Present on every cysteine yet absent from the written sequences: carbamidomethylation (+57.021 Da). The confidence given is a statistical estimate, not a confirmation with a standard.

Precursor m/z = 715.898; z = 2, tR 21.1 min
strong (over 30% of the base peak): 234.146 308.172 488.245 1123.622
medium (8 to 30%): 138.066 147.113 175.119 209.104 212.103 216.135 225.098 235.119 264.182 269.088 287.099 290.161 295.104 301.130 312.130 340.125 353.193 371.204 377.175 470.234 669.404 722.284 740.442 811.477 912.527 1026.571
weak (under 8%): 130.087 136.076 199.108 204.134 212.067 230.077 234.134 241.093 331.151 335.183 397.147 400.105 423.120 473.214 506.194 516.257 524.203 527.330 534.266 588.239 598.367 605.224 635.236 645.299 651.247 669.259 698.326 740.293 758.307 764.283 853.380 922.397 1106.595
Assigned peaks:
175.119 → y1 +R
527.330 → y5
598.367 → y6 +A
669.404 → y7 +A
740.442 → y8 +A
811.477 → y9 +A
912.527 → y10 +T
1026.571 → y11 +N
1123.622 → y12 +P
308.172 → b3 +VAH
1106.595 → y12-NH3
290.161 → b3-H2O
Putative peptide: VAHPNTAAAAGPVVR 99%
Modifications: none
Molecular formula: C62H103N21O18
Calculated monoisotopic mass: 1429.7790 Da
Share of listed intensity explained: 37%
From protein: Alpha-2-HS-glycoprotein (AHSG, A0A5F5Q0V8)
Protein's organism: Equus caballus
Residues the ladder does not order: V1-H3, G11-V14

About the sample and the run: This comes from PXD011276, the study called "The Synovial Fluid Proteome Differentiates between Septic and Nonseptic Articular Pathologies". organism=Equus caballus. Synovial fluid treated with hyaluronidase, low-abundance proteins enriched with ProteoMiner beads, on-bead trypsin digestion with RapiGest; nano-LC C18 2 h gradient, Q Exactive HF positive DDA top12 HCD; Progenesis QI label-free quantification. The sample: material: synovial fluid; health: osteochondrosis; extract: ProteoMiner low-abundance protein enrichment, on-bead tryptic digest. The digest was prepared with trypsin.